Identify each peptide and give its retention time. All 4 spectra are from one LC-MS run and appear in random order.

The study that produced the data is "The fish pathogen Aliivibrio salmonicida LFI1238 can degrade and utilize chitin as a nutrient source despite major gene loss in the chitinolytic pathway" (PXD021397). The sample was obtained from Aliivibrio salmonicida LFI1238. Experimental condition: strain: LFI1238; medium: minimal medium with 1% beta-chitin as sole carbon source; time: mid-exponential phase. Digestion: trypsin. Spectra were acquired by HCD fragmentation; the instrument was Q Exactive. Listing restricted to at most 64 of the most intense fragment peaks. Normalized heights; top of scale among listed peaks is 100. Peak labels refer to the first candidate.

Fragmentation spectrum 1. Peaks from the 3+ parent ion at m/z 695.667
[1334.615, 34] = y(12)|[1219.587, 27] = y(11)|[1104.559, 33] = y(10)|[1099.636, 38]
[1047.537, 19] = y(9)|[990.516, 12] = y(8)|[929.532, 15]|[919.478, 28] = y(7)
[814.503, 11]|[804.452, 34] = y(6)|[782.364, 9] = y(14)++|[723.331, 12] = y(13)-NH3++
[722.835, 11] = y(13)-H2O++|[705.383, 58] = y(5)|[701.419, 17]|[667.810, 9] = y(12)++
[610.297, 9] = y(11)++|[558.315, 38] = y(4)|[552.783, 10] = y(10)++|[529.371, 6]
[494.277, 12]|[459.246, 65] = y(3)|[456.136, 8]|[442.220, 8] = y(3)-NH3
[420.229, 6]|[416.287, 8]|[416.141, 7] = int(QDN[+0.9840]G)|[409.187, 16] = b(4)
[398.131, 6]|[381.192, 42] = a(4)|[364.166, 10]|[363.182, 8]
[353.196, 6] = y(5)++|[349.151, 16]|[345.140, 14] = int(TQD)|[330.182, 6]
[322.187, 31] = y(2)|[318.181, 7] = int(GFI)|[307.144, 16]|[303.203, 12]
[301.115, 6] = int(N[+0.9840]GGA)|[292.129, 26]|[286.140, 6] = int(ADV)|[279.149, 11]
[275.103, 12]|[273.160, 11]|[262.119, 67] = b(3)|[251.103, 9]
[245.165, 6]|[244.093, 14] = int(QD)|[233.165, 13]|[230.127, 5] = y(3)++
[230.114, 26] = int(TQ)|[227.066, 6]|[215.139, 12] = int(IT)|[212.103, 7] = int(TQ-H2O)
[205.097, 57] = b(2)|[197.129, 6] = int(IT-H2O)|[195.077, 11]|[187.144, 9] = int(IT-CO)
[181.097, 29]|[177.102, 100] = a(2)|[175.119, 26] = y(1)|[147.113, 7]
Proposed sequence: GFGFITQDN[+0.9840]GGADVFVHFR (0.99)
RT (min): 51.6

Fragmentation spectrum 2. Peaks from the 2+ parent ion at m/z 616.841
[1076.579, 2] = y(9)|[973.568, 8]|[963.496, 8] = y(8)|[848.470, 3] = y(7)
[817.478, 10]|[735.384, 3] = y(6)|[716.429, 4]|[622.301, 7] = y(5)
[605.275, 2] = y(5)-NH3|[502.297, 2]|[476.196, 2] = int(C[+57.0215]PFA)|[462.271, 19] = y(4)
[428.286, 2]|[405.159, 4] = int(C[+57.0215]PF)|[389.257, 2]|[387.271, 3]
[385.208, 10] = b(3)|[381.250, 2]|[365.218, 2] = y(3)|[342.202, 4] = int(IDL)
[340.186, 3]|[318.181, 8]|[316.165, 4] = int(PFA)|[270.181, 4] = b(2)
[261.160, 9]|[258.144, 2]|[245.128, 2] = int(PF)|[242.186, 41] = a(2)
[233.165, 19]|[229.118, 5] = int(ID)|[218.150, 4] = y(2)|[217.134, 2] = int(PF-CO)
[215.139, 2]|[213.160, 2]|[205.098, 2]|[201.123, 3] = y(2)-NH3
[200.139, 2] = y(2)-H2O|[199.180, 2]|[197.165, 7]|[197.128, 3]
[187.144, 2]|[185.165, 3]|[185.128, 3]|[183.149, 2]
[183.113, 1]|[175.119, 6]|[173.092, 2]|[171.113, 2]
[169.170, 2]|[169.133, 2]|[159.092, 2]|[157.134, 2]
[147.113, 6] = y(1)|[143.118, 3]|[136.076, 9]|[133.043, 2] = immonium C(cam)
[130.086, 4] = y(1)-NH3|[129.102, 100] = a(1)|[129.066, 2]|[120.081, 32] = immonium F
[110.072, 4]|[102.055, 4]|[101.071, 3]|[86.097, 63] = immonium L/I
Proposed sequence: [+57.0215]-VIDLIC[+57.0215]PFAK (0.90)
RT (min): 50.5

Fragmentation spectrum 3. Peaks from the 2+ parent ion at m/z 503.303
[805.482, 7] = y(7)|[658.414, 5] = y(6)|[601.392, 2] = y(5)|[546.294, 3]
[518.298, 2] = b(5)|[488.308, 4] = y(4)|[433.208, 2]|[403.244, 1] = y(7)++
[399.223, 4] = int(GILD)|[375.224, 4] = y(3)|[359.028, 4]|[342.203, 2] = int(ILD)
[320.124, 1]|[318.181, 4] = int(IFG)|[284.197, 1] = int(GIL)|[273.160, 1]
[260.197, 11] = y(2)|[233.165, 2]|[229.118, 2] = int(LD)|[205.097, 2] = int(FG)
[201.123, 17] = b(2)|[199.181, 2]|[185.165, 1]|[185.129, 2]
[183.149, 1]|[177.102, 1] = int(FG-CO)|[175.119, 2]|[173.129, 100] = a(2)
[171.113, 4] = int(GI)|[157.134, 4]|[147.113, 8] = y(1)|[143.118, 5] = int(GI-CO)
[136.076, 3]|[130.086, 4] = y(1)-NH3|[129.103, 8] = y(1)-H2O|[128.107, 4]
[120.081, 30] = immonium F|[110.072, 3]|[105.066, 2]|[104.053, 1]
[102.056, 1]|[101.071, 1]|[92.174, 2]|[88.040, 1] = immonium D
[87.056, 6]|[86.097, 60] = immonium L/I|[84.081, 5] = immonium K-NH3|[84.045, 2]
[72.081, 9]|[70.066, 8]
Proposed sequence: SIFGILDIK (0.99)
RT (min): 51.6

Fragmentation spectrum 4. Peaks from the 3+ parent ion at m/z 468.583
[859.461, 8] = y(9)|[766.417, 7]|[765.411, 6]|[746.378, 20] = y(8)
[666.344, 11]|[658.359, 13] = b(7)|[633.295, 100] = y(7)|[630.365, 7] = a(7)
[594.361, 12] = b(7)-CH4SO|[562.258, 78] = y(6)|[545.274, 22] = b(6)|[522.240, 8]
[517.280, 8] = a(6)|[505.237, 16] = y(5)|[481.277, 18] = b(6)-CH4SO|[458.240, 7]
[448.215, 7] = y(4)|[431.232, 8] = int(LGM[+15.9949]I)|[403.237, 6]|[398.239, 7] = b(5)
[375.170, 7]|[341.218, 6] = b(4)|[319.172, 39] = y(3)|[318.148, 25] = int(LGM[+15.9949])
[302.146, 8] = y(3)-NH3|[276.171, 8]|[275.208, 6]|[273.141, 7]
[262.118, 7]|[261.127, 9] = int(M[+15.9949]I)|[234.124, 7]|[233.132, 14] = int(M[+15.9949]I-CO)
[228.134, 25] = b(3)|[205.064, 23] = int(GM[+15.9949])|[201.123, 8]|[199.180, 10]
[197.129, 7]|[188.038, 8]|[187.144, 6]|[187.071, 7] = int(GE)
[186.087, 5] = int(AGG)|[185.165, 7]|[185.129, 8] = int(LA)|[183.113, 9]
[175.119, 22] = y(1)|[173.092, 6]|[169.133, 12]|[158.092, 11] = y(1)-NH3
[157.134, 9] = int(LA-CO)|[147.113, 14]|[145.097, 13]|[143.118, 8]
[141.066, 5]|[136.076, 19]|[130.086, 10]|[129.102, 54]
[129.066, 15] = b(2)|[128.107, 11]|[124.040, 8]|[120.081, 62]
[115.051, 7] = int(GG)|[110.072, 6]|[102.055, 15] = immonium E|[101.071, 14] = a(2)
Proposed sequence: AGVLGM[+15.9949]ILAGGEGSR (0.99)
RT (min): 37.6